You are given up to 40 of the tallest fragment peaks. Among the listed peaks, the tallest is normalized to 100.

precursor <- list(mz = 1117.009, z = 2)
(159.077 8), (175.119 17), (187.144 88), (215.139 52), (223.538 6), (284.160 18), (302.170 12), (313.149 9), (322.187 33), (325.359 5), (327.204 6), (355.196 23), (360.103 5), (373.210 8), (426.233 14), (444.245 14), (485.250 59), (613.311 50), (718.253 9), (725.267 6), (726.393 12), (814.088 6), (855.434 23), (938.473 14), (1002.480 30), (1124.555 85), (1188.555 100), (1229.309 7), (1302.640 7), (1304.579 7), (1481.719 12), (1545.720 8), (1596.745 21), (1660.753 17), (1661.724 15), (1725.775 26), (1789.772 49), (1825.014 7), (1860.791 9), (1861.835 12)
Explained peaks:
mz,ion
175.119,y1 +R
322.187,y2 +F
485.250,y3 +Y
613.311,y4 +Q
726.393,y5 +L
855.434,y6 +E
1002.480,y7 +M(ox)
1188.555,y8 +W
1545.720,y11 +EDI
1660.753,y12 +D
1789.772,y13 +E
1860.791,y14 +A
215.139,b2 +TL
302.170,b3 +S
373.210,b4 +A
444.245,b5 +A
938.473,y7-CH4SO
1124.555,y8-CH4SO
1725.775,y13-CH4SO
284.160,b3-H2O
355.196,b4-H2O
426.233,b5-H2O
187.144,a2
159.077,int. SA
360.103,int. DED
Best hit: TLSAAEDEDIWM(ox)ELQYFR
Confidence: 99%
Calculated monoisotopic mass: 2232.0045 Da | Explained intensity: 85% | Bond coverage: 14 of 17 | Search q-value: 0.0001 | Protein: DUF1428 domain-containing protein (NVIE_014490, A0A060HK66) | Protein's organism: Nitrososphaera viennensis

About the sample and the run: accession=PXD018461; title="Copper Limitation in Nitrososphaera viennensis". This sample is of Nitrososphaera viennensis EN76 origin. Digestion: trypsin. Run on Q Exactive Plus. Fragments with a clear isotope pattern were recalculated as singly charged ions.